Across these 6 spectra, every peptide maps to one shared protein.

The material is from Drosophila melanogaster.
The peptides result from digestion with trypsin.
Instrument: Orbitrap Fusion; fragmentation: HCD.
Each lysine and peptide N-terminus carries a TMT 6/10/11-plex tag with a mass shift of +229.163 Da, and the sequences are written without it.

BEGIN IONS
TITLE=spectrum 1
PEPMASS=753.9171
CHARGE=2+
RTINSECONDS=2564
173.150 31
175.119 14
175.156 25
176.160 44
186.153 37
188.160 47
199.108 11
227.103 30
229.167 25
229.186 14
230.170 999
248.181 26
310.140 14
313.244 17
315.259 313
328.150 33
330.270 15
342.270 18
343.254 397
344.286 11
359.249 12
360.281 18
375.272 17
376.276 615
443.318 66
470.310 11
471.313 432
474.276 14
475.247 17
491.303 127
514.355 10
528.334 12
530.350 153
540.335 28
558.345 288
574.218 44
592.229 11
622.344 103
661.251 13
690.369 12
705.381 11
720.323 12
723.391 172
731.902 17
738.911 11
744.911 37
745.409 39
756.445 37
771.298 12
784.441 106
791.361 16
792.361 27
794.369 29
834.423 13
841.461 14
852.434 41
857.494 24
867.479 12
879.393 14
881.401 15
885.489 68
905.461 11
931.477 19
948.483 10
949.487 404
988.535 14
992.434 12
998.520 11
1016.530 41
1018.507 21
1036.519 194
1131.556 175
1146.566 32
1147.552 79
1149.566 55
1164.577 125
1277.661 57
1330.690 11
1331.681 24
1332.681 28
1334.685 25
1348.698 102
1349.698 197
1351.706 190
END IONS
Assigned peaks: 199.108 internal PE-CO, 227.103 internal PE, 230.170 cleaved tag, 310.140 internal PET-H2O, 315.259 a1, 328.150 internal PET, 343.254 b1, 359.249 y1-NH3, 376.276 y1, 443.318 a2, 471.313 b2, 474.276 y2-NH3, 475.247 y6++, 491.303 y2, 530.350 a3, 540.335 b3-H2O, 558.345 b3, 574.218 internal PETMD, 622.344 y3, 705.381 y4-H2O, 723.391 y4, 744.911 precursor-H2O++, 745.409 precursor-NH3++, 756.445 a5, 784.441 b5, 834.423 y5-H2O, 852.434 y5, 857.494 a6, 867.479 b6-H2O, 885.489 b6, 931.477 y6-H2O, 949.487 y6, 988.535 a7, 998.520 b7-H2O, 1016.530 b7, 1018.507 y7-H2O, 1036.519 y7, 1131.556 b8, 1146.566 y8-H2O, 1147.552 y8-NH3, 1164.577 y8
First choice: IQSPETMDK
Confidence in the match: 0.99

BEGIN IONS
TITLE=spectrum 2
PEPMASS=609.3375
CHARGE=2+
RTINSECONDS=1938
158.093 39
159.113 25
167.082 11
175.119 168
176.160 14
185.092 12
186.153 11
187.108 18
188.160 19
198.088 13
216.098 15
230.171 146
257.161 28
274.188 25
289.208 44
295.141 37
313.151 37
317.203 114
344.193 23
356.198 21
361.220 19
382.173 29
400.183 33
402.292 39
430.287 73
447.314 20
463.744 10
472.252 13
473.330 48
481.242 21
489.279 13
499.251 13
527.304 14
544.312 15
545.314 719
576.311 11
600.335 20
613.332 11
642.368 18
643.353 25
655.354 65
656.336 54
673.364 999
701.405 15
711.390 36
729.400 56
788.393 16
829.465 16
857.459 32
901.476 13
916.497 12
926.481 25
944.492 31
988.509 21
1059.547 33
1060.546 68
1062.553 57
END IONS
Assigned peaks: 158.093 y1-NH3, 159.113 internal SV-CO, 167.082 internal PS-H2O, 175.119 y1, 185.092 internal PS, 187.108 internal SV, 198.088 internal SQ-H2O, 216.098 internal SQ, 230.171 cleaved tag, 257.161 y2-NH3, 274.188 y2, 289.208 a1, 295.141 internal PSQ-H2O, 313.151 internal PSQ, 317.203 b1, 344.193 y3-NH3, 361.220 y3, 400.183 internal PSQS, 402.292 a2, 430.287 b2, 472.252 y4-NH3, 489.279 y4, 499.251 internal PSQSV, 527.304 b3-H2O, 545.314 b3, 576.311 y5, 600.335 precursor-H2O++, 642.368 b4, 655.354 y6-H2O, 656.336 y6-NH3, 673.364 y6, 701.405 a5, 711.390 b5-H2O, 729.400 b5, 788.393 y7, 829.465 a6, 857.459 b6, 901.476 y8, 916.497 a7, 926.481 b7-H2O, 944.492 b7
First choice: SLDPSQSVR
Confidence in the match: 0.99

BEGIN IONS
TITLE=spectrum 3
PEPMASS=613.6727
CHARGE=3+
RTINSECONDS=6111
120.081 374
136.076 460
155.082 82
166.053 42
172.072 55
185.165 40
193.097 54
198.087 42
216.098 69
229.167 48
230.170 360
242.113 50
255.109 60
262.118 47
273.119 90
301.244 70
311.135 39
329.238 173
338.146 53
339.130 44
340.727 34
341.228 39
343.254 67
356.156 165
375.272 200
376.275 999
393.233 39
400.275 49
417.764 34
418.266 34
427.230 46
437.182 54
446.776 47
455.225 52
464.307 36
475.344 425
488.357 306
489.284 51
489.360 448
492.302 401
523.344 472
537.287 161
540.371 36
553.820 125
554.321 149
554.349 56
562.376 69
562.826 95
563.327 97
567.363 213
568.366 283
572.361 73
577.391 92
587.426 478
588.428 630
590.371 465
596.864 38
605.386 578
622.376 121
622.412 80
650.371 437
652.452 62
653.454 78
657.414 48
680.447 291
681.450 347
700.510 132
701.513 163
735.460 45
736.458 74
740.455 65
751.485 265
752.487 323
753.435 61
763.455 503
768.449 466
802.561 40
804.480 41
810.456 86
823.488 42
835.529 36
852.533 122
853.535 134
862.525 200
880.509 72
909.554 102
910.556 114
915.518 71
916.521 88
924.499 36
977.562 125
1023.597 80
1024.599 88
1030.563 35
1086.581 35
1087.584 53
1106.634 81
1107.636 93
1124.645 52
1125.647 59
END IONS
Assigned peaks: 120.081 imm F, 136.076 imm Y, 230.170 cleaved tag, 301.244 a1, 329.238 b1, 376.275 y1, 464.307 a2, 475.344 y2, 492.302 b2, 572.361 y3-H2O, 577.391 a3, 590.371 y3, 605.386 b3, 740.455 a4, 753.435 y4, 768.449 b4, 810.456 y5, 915.518 b5, 924.499 y6, 1086.581 b7
First choice: VYIYFNGYDVK
Confidence in the match: 0.99

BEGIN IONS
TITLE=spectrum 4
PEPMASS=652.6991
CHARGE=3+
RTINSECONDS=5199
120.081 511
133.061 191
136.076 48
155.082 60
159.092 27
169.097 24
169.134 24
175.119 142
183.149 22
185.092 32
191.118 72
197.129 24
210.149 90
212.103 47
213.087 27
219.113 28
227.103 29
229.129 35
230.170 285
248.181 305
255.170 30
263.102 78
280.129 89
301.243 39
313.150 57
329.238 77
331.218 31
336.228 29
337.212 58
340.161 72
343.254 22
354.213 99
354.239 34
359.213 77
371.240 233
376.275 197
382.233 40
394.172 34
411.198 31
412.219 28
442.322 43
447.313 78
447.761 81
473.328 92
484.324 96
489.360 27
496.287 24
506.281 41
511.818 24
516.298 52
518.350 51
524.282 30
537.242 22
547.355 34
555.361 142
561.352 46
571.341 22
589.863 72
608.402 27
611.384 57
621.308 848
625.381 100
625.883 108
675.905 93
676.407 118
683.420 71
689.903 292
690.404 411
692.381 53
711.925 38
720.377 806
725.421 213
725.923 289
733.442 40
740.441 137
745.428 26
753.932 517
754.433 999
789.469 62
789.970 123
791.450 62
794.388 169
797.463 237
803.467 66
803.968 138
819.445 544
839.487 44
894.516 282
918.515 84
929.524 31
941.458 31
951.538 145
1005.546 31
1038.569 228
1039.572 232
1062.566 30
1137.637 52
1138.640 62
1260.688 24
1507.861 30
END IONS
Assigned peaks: 120.081 imm F, 155.082 internal GP, 169.134 internal PV-CO, 175.119 y1, 197.129 internal PV, 212.103 internal GPG, 230.170 cleaved tag, 263.102 internal FD, 331.218 a1, 340.161 internal PGGQ, 354.213 y3-NH3, 359.213 b1, 371.240 y3, 411.198 internal PGGQA, 447.761 y9++, 484.324 y4, 506.281 b2, 524.282 internal PGGQAL, 555.361 y5, 621.308 b3, 683.420 y6, 692.381 a4, 720.377 b4, 740.441 y7, 791.450 a5, 797.463 y8, 819.445 b5, 894.516 y9, 918.515 b6, 951.538 y10, 1005.546 b7, 1038.569 y11, 1039.572 y11 iso1, 1062.566 b8, 1137.637 y12, 1138.640 y12 iso1
First choice: EFDVVVSGPGGQALPVR
Confidence in the match: 0.99

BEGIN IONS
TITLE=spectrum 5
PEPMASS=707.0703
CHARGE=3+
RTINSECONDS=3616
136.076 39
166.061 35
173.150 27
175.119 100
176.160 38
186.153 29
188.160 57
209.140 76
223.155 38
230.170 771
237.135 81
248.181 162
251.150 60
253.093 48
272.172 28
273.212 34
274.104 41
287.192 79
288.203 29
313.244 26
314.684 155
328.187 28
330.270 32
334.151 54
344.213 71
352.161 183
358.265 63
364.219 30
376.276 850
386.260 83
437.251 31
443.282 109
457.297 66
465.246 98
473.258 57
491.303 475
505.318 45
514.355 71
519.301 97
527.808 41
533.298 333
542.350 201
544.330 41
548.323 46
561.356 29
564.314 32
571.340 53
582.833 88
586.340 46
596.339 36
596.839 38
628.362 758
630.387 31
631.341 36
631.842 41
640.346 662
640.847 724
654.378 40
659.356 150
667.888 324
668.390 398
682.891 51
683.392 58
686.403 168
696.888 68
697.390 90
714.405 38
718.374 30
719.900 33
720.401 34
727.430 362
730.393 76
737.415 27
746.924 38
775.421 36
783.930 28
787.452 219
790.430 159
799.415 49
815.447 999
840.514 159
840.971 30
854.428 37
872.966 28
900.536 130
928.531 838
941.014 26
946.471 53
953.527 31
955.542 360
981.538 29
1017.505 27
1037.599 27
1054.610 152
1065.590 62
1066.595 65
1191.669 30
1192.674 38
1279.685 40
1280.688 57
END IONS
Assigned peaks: 209.140 internal HV-CO, 223.155 internal LH-CO, 230.170 cleaved tag, 237.135 internal HV, 251.150 internal LH, 253.093 internal HD, 274.104 internal SGE, 287.192 b1, 314.684 y3++, 328.187 internal VDI, 352.161 internal HVD, 358.265 a2, 364.219 y4++, 376.276 y1, 386.260 b2, 443.282 b3, 465.246 internal LHVD, 491.303 y2, 514.355 a4, 519.301 y7-NH3++, 527.808 y7++, 533.298 b9++, 542.350 b4, 582.833 b10++, 596.339 y8++, 596.839 y8++ iso1, 628.362 y3, 631.341 b11-H2O++, 631.842 b11-H2O++ iso1, 640.346 b11++, 640.847 b11++ iso1, 668.390 b6-H2O, 686.403 b6, 696.888 b12++, 697.390 b12++ iso1, 727.430 y4, 737.415 b13-H2O++, 787.452 a7, 815.447 b7, 840.514 y5, 900.536 a8, 928.531 b8, 955.542 y6, 1037.599 a9, 1054.610 y7, 1065.590 b9, 1066.595 b9 iso1, 1191.669 y8, 1192.674 y8 iso1, 1279.685 b11, 1280.688 b11 iso1
First choice: GVGVSGELHVDIVHDK
Confidence in the match: 0.99

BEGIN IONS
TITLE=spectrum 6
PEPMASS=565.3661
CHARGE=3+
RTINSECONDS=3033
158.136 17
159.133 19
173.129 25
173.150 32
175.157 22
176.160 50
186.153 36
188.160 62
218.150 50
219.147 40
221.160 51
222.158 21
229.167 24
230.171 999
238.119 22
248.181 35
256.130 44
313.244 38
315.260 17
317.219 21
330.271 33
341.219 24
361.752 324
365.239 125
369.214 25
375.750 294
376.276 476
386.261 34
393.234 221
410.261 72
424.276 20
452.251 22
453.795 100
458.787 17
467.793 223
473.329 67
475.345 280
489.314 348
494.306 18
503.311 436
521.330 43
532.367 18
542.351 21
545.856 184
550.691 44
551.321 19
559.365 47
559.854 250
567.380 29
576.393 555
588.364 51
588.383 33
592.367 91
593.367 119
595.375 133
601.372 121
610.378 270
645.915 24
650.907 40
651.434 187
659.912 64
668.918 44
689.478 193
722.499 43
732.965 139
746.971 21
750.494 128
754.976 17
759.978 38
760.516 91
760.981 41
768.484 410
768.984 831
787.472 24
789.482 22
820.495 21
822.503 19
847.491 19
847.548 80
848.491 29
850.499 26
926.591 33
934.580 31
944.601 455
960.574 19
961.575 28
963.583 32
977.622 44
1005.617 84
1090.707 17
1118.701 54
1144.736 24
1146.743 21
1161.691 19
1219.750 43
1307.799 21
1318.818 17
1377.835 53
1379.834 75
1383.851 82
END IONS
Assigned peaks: 230.171 cleaved tag, 238.119 internal PSA-H2O, 256.130 internal PSA, 365.239 a1, 369.214 internal PSAI, 375.750 b2++, 376.276 y1, 393.234 b1, 424.276 b3++, 458.787 b4-H2O++, 467.793 b4++, 475.345 y2, 494.306 b5-H2O++, 503.311 b5++, 542.351 internal KPS, 559.365 precursor-H2O+++, 559.854 b6++, 576.393 y3, 601.372 b7-H2O++, 610.378 b7++, 650.907 b8-H2O++, 651.434 y8++, 659.912 b8++, 689.478 y4, 722.499 a2, 750.494 b2, 760.516 y5, 847.548 b3, 926.591 y7-H2O, 934.580 b4, 944.601 y7, 977.622 a5, 1005.617 b5, 1090.707 a6, 1118.701 b6, 1219.750 b7, 1318.818 b8
First choice: YKPSAITVK
Confidence in the match: 0.99

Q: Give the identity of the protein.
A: Jitterbug, isoform N (jbug, A0A0B4KFF9).